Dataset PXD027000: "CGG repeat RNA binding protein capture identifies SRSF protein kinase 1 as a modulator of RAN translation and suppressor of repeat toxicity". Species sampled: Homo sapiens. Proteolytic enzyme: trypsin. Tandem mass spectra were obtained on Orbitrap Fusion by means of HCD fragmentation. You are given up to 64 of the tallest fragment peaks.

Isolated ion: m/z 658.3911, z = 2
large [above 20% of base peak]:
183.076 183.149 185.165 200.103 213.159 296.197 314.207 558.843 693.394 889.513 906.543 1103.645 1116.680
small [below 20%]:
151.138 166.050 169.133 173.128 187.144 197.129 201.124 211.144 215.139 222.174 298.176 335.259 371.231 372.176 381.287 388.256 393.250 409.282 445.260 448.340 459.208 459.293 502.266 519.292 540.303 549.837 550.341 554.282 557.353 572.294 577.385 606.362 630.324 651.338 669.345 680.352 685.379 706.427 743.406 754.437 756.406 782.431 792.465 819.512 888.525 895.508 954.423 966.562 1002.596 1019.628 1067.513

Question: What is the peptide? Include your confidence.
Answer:
#1 AQPLSLEELLAK[Label:2H(4)], firm

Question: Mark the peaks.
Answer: 151.138 (y1) | 173.128 (int LS-28) | 183.076 (b2-17) | 183.149 (int PL-28) | 200.103 (b2) | 201.124 (int LS) | 211.144 (int PL) | 222.174 (y2) | 296.197 (int LSL-18) | 298.176 (int PLS) | 314.207 (int LSL) | 335.259 (y3) | 372.176 (int LEE) | 445.260 (y8-17^2+) | 448.340 (y4) | 459.208 (int SLEE) | 540.303 (int PLSLE) | 549.837 (y10-18^2+) | 550.341 (y10-18^2+ isotope) | 558.843 (y10^2+) | 577.385 (y5) | 669.345 (int PLSLEE) | 706.427 (y6) | 819.512 (y7) | 888.525 (y8-18) | 889.513 (y8-17) | 906.543 (y8) | 1002.596 (y9-17) | 1019.628 (y9) | 1116.680 (y10)

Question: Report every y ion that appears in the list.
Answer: y1, y2, y3, y4, y5, y6, y7, y8, y9 and y10.

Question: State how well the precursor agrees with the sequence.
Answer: The calculated value is m/z 658.3921, and the resulting error is -1.5 ppm.

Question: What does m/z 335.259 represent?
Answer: Assignment for m/z 335.259: y3, i.e. the last 3 residues (LAK), charge 1+.

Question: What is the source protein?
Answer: Probable ATP-dependent RNA helicase DDX23 (DDX23, Q9BUQ8), residues 139 to 150.